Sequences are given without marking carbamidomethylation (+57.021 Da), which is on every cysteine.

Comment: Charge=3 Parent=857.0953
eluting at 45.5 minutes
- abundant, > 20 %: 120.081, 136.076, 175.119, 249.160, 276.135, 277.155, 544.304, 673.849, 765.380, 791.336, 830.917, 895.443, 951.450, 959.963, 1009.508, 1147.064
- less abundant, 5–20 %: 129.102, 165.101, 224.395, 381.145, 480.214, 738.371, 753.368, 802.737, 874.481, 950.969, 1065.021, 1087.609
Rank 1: YIFQVEEGKEGSDGRPSVGPVYR
Confidence: fairly confident, 90%
Could also be: -
Molecular formula: C114H173N31O37 | Mass error: +1.2 ppm | Intensity explained: 89% | Stretches of unproven order: F3-Q4, G8-K9, G11-D13, G14-R15, P16-Y22
Assigned peaks: {"120.08": "immonium F", "136.08": "immonium Y", "175.12": "y1", "249.16": "a2", "276.14": "internal-FQ", "277.16": "b2", "544.30": "y10²⁺", "673.85": "y13²⁺", "738.37": "y14²⁺", "802.74": "y22³⁺", "830.92": "y16²⁺", "874.48": "y8", "895.44": "y17²⁺", "950.97": "y18-H2O²⁺", "951.45": "y18-NH3²⁺", "959.96": "y18²⁺", "1009.51": "y19²⁺", "1065.02": "y20-NH3²⁺", "1087.61": "y10", "1147.06": "y21²⁺"}

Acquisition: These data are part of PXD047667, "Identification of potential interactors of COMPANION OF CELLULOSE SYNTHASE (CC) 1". The sample was obtained from Arabidopsis thaliana. Sample details: material: seedlings; time: 10 days growth; medium: liquid half-strength Murashige and Skoog with 1% sucrose; extract: microsomal fraction, anti-GFP immunoprecipitation. Digestion protease: trypsin. Note that the data were acquired on Q Exactive HF with HCD fragmentation.